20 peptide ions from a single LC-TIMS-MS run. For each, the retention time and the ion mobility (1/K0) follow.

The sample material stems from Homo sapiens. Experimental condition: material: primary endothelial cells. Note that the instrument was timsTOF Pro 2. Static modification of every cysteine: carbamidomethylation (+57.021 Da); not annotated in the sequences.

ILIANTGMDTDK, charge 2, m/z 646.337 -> 1/K0 0.941, RT 23.7 min
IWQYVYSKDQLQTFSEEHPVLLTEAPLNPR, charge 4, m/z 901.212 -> 1/K0 1.068, RT 53.5 min
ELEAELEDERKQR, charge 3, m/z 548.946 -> 1/K0 0.804, RT 12.3 min
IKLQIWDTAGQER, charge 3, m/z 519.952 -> 1/K0 0.778, RT 33.5 min
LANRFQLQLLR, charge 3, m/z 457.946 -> 1/K0 0.747, RT 37.9 min
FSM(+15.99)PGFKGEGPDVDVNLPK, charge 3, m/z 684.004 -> 1/K0 0.888, RT 34.8 min
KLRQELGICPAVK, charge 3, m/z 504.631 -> 1/K0 0.869, RT 17.0 min
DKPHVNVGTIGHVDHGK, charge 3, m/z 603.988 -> 1/K0 0.894, RT 10.9 min
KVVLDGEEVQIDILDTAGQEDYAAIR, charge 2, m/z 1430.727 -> 1/K0 1.430, RT 53.3 min
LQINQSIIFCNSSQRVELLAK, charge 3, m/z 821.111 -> 1/K0 1.046, RT 49.4 min
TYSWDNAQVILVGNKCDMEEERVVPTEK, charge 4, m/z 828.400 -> 1/K0 1.042, RT 42.3 min
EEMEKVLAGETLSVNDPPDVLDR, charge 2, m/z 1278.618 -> 1/K0 1.304, RT 45.8 min
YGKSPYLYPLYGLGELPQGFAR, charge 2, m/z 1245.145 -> 1/K0 1.280, RT 57.3 min
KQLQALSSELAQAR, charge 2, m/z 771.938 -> 1/K0 1.039, RT 22.8 min
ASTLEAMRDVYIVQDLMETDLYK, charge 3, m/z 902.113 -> 1/K0 1.074, RT 61.0 min
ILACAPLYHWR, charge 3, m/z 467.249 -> 1/K0 0.797, RT 34.2 min
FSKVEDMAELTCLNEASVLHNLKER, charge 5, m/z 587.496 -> 1/K0 0.842, RT 46.2 min
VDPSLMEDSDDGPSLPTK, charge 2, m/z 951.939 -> 1/K0 1.126, RT 31.6 min
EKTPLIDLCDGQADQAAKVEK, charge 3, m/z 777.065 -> 1/K0 0.956, RT 26.4 min
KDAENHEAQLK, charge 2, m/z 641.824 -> 1/K0 0.914, RT 5.6 min